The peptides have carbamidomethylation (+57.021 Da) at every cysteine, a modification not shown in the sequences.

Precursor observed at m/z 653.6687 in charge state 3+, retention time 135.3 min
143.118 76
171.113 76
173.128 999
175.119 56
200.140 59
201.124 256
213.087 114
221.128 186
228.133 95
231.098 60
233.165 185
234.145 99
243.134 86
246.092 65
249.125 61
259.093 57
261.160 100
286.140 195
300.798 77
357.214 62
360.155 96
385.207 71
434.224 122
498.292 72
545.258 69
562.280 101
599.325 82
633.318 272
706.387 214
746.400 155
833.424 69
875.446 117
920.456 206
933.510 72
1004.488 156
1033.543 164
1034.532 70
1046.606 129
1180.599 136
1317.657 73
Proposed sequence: VADVLEQSLEELAQAESK
Chance of being right: 0.99
PTMs: none
Elemental formula: C83H139N21O33
Calculated mass: 1957.9844 Da
Error: -0.1 ppm
Matched intensity: 30%
Backbone bonds with an ion: 11 of 17
What each peak is: 143.12 is a2, 171.11 is b2, 234.15 is y2, 286.14 is b3, 357.21 is a4, 385.21 is b4, 434.22 is y4, 498.29 is b5, 545.26 is y5-NH3, 562.28 is y5, 633.32 is y6, 746.40 is y7, 875.45 is y8, 1004.49 is y9
Probable second peptide in the scan: SIETFAMNICEHFLSSFSHVTR (4+), giving 175.12 is y1, 201.12 is b2, 599.33 is y5, 833.42 is y7, 920.46 is y8, 1033.54 is y9

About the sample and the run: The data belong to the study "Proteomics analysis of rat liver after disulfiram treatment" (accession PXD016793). The sample is from Rattus norvegicus. The sample: strain: Sprague-Dawley; material: liver; treatment: disulfiram; dose: 100 mg/kg body weight; medium: standard diet; time: 12 weeks. Proteins were subjected to digestion with trypsin. Tandem mass spectra were obtained on Q Exactive by means of HCD fragmentation.